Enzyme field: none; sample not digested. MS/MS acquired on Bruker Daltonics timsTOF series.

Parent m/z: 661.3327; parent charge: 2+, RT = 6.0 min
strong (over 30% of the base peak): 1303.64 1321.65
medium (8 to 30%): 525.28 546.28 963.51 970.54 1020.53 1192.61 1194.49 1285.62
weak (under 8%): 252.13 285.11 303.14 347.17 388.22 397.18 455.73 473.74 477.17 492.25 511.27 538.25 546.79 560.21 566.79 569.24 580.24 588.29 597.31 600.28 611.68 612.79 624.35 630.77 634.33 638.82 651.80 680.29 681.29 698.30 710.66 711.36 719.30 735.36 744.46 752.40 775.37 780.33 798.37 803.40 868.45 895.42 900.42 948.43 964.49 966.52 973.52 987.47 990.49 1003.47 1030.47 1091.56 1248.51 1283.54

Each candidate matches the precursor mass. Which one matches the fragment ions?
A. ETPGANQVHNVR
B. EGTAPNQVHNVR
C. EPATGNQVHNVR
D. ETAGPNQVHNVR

Select D (ETAGPNQVHNVR). Matched b and y ions: 8 for A, 7 for B, 6 for C and 10 for D.

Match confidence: 0.99
Peak labels:
- 388.22: y3+
- 525.28: y4+
- 624.35: y5+
- 752.40: y6+
- 963.51: y8+
- 1020.53: y9+
- 1091.56: y10+
- 546.28: y10++
- 1192.61: y11+
- 698.30: b7+
- 735.36: y6-NH3+
- 473.74: y8-NH3++
- 1003.47: y9-NH3+
- 588.29: y11-NH3++
- 680.29: b7-H2O+
- 681.29: b7-NH3+
- 780.33: b8-NH3+
- 1030.47: b10-H2O+
- 1321.65: parent+
- 397.18: internal GPNQ